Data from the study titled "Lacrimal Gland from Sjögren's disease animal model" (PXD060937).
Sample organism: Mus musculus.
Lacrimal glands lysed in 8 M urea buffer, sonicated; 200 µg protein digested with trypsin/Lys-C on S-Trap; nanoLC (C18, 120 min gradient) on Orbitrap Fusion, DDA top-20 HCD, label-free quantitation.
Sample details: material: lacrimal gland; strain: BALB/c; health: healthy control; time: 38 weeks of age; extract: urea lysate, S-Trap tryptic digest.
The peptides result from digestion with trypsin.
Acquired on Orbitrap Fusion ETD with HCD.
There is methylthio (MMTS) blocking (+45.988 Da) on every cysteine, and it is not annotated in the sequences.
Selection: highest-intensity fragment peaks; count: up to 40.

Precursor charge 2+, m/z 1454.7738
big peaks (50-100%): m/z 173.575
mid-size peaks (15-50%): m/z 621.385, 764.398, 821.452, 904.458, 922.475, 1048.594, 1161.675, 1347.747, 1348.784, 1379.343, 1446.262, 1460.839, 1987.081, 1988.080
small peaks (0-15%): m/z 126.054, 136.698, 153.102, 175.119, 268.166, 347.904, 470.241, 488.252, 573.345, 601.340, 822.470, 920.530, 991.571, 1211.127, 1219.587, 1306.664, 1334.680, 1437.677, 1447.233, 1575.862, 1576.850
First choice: KLMDLYGTPSNIDIWLGAVAEPLVHR
P(correct): 99%
Modified residues: none
Formula: C133H210N34O37S
Theoretical neutral mass: 2907.5317 Da
Precursor mass error: +0.5 ppm
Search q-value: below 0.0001
Protein: Lactoperoxidase (Lpo, Q5SW46)
Location: 594-619
Observed mass: 2907.533 Da
Labelled peaks: y1 175.12, b4-H2O 470.24, b4 488.25, a5 573.35, b5 601.34, y5 621.39, b6 764.40, y7 821.45, b8-H2O 904.46, y8 920.53, b8 922.48, y9 991.57, y10 1048.59, y11 1161.68, y22^2+ 1211.13, y12 1347.75, p-NH3^2+ 1446.26, y13 1460.84, y14 1575.86, y18 1987.08, y18 M+1 1988.08